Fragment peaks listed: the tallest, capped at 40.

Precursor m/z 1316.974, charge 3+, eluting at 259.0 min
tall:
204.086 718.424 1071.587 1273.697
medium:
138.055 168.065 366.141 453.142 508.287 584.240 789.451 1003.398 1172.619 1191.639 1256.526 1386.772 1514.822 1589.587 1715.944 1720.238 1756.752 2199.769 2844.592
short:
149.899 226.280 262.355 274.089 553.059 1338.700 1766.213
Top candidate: DAVEEGDWTATVVDQQDC(cam)TLSLQLTTPANAPIGLYR as its M+1 isotope
Confidence in the match: 0.90
Intensity explained: 54%; Backbone bonds with an ion: 9 of 35; Source protein: Protein-glutamine gamma-glutamyltransferase 2 (TGM2, P21980); Protein positions: 81-116; Protein's organism: Homo sapiens; Neutral mass: 3947.900 Da (M+1 peak)
Explained peaks: 508.287 -> y4, 718.424 -> y6, 789.451 -> y7, 1003.398 -> b9, 1071.587 -> y10, 1172.619 -> y11, 1256.526 -> b12-18, 1273.697 -> y12, 1386.772 -> y13, 1514.822 -> y14

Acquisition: Species: Homo sapiens. Sample details: fraction: 09. The protease used was trypsin. Fragmentation was carried out by HCD.